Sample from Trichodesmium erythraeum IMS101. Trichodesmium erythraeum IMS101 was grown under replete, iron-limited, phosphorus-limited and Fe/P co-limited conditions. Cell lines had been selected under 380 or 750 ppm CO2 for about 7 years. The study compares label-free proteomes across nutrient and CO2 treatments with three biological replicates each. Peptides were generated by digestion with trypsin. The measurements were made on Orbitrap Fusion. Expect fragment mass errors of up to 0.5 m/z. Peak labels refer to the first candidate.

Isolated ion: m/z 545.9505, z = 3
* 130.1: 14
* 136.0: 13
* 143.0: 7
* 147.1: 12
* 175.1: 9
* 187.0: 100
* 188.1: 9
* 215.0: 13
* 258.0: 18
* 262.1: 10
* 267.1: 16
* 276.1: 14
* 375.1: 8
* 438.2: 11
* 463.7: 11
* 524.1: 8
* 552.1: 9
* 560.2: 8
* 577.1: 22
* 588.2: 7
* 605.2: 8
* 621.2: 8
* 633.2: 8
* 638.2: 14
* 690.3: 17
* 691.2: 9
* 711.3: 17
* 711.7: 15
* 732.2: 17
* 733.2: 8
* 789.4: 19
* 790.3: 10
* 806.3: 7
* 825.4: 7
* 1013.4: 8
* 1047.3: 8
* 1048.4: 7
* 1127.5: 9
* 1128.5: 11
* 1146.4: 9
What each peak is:
- y1 +K, 147.1
- y2 +E, 276.1
- y3 +V, 375.1
- y5 +SD, 577.1
- y6 +L, 690.3
- y7 +V, 789.4
- y8 2+ +H, 463.7
- y9 +S, 1013.4
- y10 +N, 1127.5
- y11 2+ +F, 638.2
- y12 2+ +F, 711.3
- b2 +TI, 215.0
- b10, 1146.4
- y2-H2O, 258.0
- y5-NH3, 560.2
- b5-H2O, 605.2
- b10-H2O, 1128.5
- a2, 187.0
- y6 M+1, 691.2
- y7 M+1, 790.3
Assignment: TIFFNSHVLSDVEK
Estimated probability: 0.99
Other candidates: -
Modifications: none
Chemical formula: C75H114N18O23
Intensity explained: 63%
Cleavages seen: 12 of 13
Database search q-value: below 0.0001
From protein: ABC transporter related (Tery_4399, Q10WI7)
Position in protein: 209-222
Precursor neutral mass: 1634.830 Da